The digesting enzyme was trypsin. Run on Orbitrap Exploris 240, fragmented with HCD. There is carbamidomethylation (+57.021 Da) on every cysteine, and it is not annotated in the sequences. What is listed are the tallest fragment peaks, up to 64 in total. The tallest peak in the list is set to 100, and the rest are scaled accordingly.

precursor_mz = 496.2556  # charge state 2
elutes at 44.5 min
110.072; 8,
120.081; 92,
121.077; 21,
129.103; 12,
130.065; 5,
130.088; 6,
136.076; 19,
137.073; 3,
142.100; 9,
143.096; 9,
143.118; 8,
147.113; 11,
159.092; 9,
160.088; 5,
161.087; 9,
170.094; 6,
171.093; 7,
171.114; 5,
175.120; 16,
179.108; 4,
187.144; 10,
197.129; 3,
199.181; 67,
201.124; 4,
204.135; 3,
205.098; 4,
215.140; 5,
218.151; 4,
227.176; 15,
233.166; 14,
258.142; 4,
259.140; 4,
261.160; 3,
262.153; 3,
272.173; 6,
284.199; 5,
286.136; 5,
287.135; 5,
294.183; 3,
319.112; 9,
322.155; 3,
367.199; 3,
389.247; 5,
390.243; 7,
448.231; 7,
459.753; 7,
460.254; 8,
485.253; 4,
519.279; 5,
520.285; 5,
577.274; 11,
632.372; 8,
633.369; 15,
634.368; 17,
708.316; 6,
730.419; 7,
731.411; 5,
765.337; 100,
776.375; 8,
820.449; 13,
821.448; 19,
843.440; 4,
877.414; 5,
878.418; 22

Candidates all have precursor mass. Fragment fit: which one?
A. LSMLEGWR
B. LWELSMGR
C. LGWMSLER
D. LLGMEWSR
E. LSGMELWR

LLGMEWSR, listed as D. Matching the b and y ions to the spectrum gives 3 for A, 2 for B, 3 for C, 9 for D and 4 for E.

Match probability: 0.99
Ion assignments: immonium W 159.092; y1 175.120; a2 199.181; b2 227.176; y2 262.153; b3 284.199; y3 448.231; y4 577.274; y5 708.316; y6 765.337; y7 878.418